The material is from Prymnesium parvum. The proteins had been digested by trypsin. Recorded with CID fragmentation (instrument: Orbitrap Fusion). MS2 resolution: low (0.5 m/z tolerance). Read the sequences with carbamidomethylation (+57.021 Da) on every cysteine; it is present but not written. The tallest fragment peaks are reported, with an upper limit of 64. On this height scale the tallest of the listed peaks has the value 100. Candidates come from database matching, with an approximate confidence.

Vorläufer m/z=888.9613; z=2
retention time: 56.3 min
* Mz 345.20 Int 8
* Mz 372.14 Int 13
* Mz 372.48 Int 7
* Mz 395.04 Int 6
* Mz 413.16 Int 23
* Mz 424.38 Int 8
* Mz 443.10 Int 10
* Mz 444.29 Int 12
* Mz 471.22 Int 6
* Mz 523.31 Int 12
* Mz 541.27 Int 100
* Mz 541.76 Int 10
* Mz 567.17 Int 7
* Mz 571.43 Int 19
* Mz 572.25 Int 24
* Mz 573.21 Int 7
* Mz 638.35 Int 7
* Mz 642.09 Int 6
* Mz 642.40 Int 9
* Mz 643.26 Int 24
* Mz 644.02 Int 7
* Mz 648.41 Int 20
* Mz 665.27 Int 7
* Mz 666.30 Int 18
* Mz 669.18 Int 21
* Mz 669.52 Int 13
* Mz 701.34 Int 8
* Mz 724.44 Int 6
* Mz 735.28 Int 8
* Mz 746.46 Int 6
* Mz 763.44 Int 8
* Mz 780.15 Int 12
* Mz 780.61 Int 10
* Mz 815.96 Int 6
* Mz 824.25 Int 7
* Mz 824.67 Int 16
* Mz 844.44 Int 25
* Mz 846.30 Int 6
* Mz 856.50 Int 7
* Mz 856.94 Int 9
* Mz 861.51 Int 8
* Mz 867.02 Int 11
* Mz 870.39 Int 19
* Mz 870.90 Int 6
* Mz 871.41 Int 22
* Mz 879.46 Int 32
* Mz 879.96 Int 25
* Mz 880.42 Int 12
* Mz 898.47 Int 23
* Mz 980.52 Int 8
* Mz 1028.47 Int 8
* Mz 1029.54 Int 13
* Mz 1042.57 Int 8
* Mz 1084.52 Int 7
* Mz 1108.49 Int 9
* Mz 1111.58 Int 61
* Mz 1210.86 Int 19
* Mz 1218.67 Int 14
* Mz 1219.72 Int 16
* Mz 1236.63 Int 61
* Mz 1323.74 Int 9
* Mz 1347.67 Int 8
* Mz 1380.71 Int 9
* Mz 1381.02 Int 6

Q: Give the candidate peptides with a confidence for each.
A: PGGGQGLVNVTQGAPPAEK
Conf.: high

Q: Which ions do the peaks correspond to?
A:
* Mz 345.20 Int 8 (?)
* Mz 372.14 Int 13 (?)
* Mz 372.48 Int 7 (?)
* Mz 395.04 Int 6 (?)
* Mz 413.16 Int 23 (?)
* Mz 424.38 Int 8 (?)
* Mz 443.10 Int 10 (?)
* Mz 444.29 Int 12 (y4)
* Mz 471.22 Int 6 (?)
* Mz 523.31 Int 12 (y5-H2O)
* Mz 541.27 Int 100 (y5)
* Mz 541.76 Int 10 (?)
* Mz 567.17 Int 7 (b7)
* Mz 571.43 Int 19 (?)
* Mz 572.25 Int 24 (?)
* Mz 573.21 Int 7 (?)
* Mz 638.35 Int 7 (a8)
* Mz 642.09 Int 6 (?)
* Mz 642.40 Int 9 (?)
* Mz 643.26 Int 24 (?)
* Mz 644.02 Int 7 (?)
* Mz 648.41 Int 20 (b8-H2O)
* Mz 665.27 Int 7 (?)
* Mz 666.30 Int 18 (b8)
* Mz 669.18 Int 21 (y7)
* Mz 669.52 Int 13 (?)
* Mz 701.34 Int 8 (?)
* Mz 724.44 Int 6 (?)
* Mz 735.28 Int 8 (?)
* Mz 746.46 Int 6 (?)
* Mz 763.44 Int 8 (b9-NH3)
* Mz 780.15 Int 12 (?)
* Mz 780.61 Int 10 (?)
* Mz 815.96 Int 6 (?)
* Mz 824.25 Int 7 (?)
* Mz 824.67 Int 16 (?)
* Mz 844.44 Int 25 (?)
* Mz 846.30 Int 6 (?)
* Mz 856.50 Int 7 (?)
* Mz 856.94 Int 9 (?)
* Mz 861.51 Int 8 (b10-H2O)
* Mz 867.02 Int 11 (?)
* Mz 870.39 Int 19 (?)
* Mz 870.90 Int 6 (?)
* Mz 871.41 Int 22 (?)
* Mz 879.46 Int 32 (b10)
* Mz 879.96 Int 25 (precursor-H2O²⁺)
* Mz 880.42 Int 12 (?)
* Mz 898.47 Int 23 (y9)
* Mz 980.52 Int 8 (?)
* Mz 1028.47 Int 8 (?)
* Mz 1029.54 Int 13 (?)
* Mz 1042.57 Int 8 (?)
* Mz 1084.52 Int 7 (?)
* Mz 1108.49 Int 9 (b12)
* Mz 1111.58 Int 61 (y11)
* Mz 1210.86 Int 19 (y12)
* Mz 1218.67 Int 14 (b14-H2O)
* Mz 1219.72 Int 16 (b14-NH3)
* Mz 1236.63 Int 61 (b14)
* Mz 1323.74 Int 9 (y13)
* Mz 1347.67 Int 8 (?)
* Mz 1380.71 Int 9 (y14)
* Mz 1381.02 Int 6 (?)

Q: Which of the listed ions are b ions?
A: b7, b8, b10, b12 and b14.

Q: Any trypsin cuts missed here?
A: There are none.

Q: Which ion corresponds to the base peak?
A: That peak, m/z 541.27, is y5: the last 5 residues (PPAEK), charge 1+.